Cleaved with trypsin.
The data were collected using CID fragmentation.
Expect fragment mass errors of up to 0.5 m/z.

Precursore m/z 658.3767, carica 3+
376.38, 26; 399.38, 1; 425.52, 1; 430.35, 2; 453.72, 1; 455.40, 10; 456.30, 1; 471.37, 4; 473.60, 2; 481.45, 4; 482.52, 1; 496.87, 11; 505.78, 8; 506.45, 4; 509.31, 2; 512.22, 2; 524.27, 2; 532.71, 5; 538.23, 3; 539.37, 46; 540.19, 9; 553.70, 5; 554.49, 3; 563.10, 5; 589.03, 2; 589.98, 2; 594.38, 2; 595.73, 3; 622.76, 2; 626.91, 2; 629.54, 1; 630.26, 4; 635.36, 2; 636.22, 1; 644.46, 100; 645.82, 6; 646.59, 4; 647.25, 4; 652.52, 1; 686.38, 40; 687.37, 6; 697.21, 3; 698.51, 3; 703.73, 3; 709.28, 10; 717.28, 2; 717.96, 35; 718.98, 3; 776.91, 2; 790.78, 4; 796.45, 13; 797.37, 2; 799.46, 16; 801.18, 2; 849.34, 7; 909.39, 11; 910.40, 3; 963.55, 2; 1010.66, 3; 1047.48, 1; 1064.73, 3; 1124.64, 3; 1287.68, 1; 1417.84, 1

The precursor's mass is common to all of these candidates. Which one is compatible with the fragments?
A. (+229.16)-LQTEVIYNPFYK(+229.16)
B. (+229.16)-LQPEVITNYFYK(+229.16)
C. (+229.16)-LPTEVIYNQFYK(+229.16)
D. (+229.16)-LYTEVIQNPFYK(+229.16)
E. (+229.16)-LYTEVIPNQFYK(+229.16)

B. In terms of matched b and y ions, the counts are 5 for A, 18 for B, 6 for C, 5 for D and 5 for E.

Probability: 0.99
Assignments:
mz,ion
376.38,y1 +K(+229.16)
539.37,y2 +Y
686.38,y3 +F
849.34,y4 +Y
963.55,y5 +N
1064.73,y6 +T
532.71,y6 2+
471.37,b2 +(+229.16)-LQ
697.21,b4 +PE
796.45,b5 +V
909.39,b6 +I
455.40,b6 2+
1010.66,b7 +T
505.78,b7 2+
1124.64,b8 +N
563.10,b8 2+
1287.68,b9 +Y
644.46,b9 2+
717.96,b10 2+ +F
799.46,b11 2+ +Y
496.87,b7-H2O 2+
635.36,b9-H2O 2+
709.28,b10-H2O 2+ or b10-NH3 2+
540.19,y2 M+1
687.37,y3 M+1
797.37,b5 M+1
910.40,b6 M+1